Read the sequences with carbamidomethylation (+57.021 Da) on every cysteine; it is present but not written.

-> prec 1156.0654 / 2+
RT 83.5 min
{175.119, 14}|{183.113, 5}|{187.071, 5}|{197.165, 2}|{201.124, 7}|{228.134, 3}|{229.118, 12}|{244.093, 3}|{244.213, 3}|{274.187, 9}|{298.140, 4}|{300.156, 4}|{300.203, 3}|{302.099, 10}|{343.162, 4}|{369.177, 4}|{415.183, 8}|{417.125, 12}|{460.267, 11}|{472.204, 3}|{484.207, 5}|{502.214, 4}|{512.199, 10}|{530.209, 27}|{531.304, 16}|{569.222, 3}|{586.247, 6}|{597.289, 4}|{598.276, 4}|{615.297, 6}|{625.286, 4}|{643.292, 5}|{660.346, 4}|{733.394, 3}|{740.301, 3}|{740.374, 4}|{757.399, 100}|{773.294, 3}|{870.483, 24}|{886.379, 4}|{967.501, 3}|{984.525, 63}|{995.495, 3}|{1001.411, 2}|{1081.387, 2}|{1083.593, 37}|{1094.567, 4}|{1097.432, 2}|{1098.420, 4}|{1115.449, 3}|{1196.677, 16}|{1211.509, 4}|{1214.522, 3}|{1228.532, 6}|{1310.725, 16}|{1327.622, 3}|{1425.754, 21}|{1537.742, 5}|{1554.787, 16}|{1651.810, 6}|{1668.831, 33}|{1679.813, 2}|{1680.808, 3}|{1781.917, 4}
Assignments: y1 +R 175.119, y2 +V 274.187, y3 +W 460.267, y4 +A 531.304, y5 +E 660.346, y6 +P 757.399, y7 +L 870.483, y8 +N 984.525, y9 +V 1083.593, y10 +L 1196.677, y11 +N 1310.725, y12 +D 1425.754, y13 +E 1554.787, y14 +N 1668.831, y15 +I 1781.917, b2 +LD 229.118, b3 +A 300.156, b4 +D 415.183, b5 +D 530.209, b6 +I 643.292, b8 +NE 886.379, b9 +D 1001.411, b10 +N 1115.449, b11 +L 1228.532, y6-NH3 740.374, y8-NH3 967.501, b5-H2O 512.199, b6-H2O 625.286, b10-H2O 1097.432, b10-NH3 1098.420, b11-NH3 1211.509, a2 201.124, a5 502.214, a6 615.297, internal DA 187.071, internal IN 228.134, internal NE 244.093, internal PEA 298.140, internal DAD 302.099, internal DIN 343.162, internal DADD 417.125, internal DINE 472.204
First choice: LDADDINEDNLVNLPEAWVR (confidence 99%)
Mass error: +1.5 ppm; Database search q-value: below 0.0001; Protein match: Calpain large subunit domain III containing protein (EHI_146330, C4M9C0); Position in protein: 522-541; Species: Entamoeba histolytica; Residues the ladder does not order: L1-D2

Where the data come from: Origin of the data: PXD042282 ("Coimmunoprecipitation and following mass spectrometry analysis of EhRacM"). Species sampled: Entamoeba histolytica HM-1:IMSS. The sample: strain: HM-1:IMSS; material: trophozoites; genotype: HA-EhRacM overexpression; treatment: DSP crosslinking; medium: BIS medium; extract: anti-HA co-immunoprecipitation eluate. enzyme=trypsin. Instrument = Orbitrap Fusion Lumos.